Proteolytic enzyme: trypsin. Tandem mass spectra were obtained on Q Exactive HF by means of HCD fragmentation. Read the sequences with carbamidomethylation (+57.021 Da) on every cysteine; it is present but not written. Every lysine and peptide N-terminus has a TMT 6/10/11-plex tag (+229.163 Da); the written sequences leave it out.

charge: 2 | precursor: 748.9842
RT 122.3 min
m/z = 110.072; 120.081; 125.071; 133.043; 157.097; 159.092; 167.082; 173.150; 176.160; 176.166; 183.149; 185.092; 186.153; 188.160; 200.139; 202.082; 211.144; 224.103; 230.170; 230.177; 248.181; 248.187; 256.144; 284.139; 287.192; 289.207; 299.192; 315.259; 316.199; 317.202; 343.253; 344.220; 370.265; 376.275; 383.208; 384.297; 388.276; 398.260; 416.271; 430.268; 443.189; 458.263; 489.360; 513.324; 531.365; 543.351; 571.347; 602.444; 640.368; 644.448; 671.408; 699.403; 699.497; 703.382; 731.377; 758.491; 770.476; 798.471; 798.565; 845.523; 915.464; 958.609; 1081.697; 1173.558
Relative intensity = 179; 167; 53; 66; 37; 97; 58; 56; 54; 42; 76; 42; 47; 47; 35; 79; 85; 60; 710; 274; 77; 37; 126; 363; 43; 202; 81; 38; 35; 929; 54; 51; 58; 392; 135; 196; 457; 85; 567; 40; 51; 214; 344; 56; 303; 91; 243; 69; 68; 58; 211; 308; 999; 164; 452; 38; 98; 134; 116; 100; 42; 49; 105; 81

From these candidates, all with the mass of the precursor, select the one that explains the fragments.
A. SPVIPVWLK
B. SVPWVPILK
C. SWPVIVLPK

SVPWVPILK (B). Count the b and y ions that match: 4 for A, 11 for B and 4 for C.

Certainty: 99%
Ions assigned: {"y4+": 699.497, "b1+": 317.202, "tag ion": 230.170, "b2+": 416.271, "a2+": 388.276, "y1+": 376.275, "int PW": 284.139, "y2+": 489.360, "b4+": 699.403, "a4+": 671.408, "a1+": 289.207, "int VPW": 383.208, "b5+": 798.471, "int PW-CO": 256.144, "y5+": 798.565, "y7+": 1081.697, "a5+": 770.476, "immonium W": 159.092, "b2-H2O+": 398.260, "int PI": 211.144, "int PI-CO": 183.149, "y3+": 602.444, "b3+": 513.324}